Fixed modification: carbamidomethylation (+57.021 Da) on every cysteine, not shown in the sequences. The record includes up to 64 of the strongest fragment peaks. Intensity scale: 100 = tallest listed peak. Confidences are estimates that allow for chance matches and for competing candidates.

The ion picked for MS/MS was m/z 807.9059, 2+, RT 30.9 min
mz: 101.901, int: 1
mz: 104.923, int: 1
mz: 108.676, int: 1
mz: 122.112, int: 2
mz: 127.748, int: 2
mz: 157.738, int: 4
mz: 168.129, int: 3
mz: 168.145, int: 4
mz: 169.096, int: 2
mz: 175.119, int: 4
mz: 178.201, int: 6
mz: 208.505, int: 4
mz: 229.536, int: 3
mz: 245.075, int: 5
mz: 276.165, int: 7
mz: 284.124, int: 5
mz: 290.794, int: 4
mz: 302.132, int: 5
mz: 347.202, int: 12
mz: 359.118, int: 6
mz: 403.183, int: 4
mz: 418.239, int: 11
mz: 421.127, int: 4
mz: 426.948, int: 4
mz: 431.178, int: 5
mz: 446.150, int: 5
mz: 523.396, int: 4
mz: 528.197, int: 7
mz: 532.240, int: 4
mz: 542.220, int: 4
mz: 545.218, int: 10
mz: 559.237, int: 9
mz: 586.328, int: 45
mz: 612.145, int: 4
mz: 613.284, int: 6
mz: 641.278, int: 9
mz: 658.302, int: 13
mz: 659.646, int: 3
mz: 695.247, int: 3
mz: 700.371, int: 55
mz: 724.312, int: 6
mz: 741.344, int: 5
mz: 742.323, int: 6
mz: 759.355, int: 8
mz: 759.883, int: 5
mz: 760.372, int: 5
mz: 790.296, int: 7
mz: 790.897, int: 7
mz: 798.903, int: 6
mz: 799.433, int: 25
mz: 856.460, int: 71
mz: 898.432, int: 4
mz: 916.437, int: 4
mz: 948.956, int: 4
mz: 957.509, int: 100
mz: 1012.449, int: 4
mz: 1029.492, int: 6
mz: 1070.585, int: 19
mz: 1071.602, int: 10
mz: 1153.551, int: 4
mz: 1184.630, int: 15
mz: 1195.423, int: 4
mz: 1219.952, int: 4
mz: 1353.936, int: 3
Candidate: VSDENLTGVNPAAATR
Est. probability: 0.99
Calculated monoisotopic mass: 1613.8009 Da; Bond coverage: 12 of 15; Residues whose order the peaks leave open: V1-D3, P11-A12
Annotation:
mz: 101.901, int: 1 = ?
mz: 104.923, int: 1 = ?
mz: 108.676, int: 1 = ?
mz: 122.112, int: 2 = ?
mz: 127.748, int: 2 = ?
mz: 157.738, int: 4 = ?
mz: 168.129, int: 3 = ?
mz: 168.145, int: 4 = ?
mz: 169.096, int: 2 = b2-H2O
mz: 175.119, int: 4 = y1
mz: 178.201, int: 6 = ?
mz: 208.505, int: 4 = ?
mz: 229.536, int: 3 = ?
mz: 245.075, int: 5 = internal DE
mz: 276.165, int: 7 = y2
mz: 284.124, int: 5 = b3-H2O
mz: 290.794, int: 4 = ?
mz: 302.132, int: 5 = b3
mz: 347.202, int: 12 = y3
mz: 359.118, int: 6 = internal DEN
mz: 403.183, int: 4 = a4
mz: 418.239, int: 11 = y4
mz: 421.127, int: 4 = ?
mz: 426.948, int: 4 = ?
mz: 431.178, int: 5 = b4
mz: 446.150, int: 5 = internal SDEN
mz: 523.396, int: 4 = ?
mz: 528.197, int: 7 = b5-NH3
mz: 532.240, int: 4 = ?
mz: 542.220, int: 4 = ?
mz: 545.218, int: 10 = b5
mz: 559.237, int: 9 = ?
mz: 586.328, int: 45 = y6
mz: 612.145, int: 4 = ?
mz: 613.284, int: 6 = ?
mz: 641.278, int: 9 = b6-NH3
mz: 658.302, int: 13 = b6
mz: 659.646, int: 3 = ?
mz: 695.247, int: 3 = ?
mz: 700.371, int: 55 = y7
mz: 724.312, int: 6 = ?
mz: 741.344, int: 5 = b7-H2O
mz: 742.323, int: 6 = b7-NH3
mz: 759.355, int: 8 = b7
mz: 759.883, int: 5 = ?
mz: 760.372, int: 5 = ?
mz: 790.296, int: 7 = ?
mz: 790.897, int: 7 = ?
mz: 798.903, int: 6 = precursor-H2O^2
mz: 799.433, int: 25 = y8
mz: 856.460, int: 71 = y9
mz: 898.432, int: 4 = ?
mz: 916.437, int: 4 = ?
mz: 948.956, int: 4 = ?
mz: 957.509, int: 100 = y10
mz: 1012.449, int: 4 = b10-NH3
mz: 1029.492, int: 6 = b10
mz: 1070.585, int: 19 = y11
mz: 1071.602, int: 10 = ?
mz: 1153.551, int: 4 = ?
mz: 1184.630, int: 15 = y12
mz: 1195.423, int: 4 = ?
mz: 1219.952, int: 4 = ?
mz: 1353.936, int: 3 = ?

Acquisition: Recorded for this sample: run type: standard. Fragmented by HCD. These are synthetic peptides, not a digest.